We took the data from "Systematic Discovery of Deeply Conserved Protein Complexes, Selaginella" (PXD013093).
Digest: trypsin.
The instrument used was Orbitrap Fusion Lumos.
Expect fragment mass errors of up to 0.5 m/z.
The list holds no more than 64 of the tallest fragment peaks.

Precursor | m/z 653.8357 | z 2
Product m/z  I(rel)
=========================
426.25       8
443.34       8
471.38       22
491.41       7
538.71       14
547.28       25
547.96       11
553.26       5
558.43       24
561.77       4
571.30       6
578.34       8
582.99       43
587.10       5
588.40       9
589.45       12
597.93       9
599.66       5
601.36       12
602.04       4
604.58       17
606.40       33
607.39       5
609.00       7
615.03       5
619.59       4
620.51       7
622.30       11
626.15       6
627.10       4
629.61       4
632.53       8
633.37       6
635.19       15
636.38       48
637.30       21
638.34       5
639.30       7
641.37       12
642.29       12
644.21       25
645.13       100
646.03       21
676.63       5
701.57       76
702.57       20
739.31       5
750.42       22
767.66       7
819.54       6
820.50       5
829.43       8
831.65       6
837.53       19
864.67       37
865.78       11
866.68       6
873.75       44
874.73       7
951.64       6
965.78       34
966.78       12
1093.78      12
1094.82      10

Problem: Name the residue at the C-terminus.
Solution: Lysine, i.e. K.

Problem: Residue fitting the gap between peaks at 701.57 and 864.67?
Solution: The match is tyrosine (Y): gap 163.10, residue mass 163.06.

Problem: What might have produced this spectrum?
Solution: VNQTYPLSDAAK (confident, 99%)

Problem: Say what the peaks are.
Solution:
426.25  b4-NH3
443.34  b4
491.41  y5
578.34  a5
588.40  b5-H2O
589.45  b5-NH3
604.58  y6
606.40  b5
607.39  b5 13C
645.13  prec-H2O++
701.57  y7
702.57  y7 13C
864.67  y8
865.78  y8 13C
965.78  y9
966.78  y9 13C
1093.78  y10
1094.82  y10 13C

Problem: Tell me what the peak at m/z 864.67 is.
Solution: For m/z 864.67, the assignment is y8: the last 8 residues (YPLSDAAK), charge 1+.

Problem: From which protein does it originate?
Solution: Probable quinone oxidoreductase (SELMODRAFT_110768, D8S843), residues 293 to 304 (not unique: other genes encoding it, 2).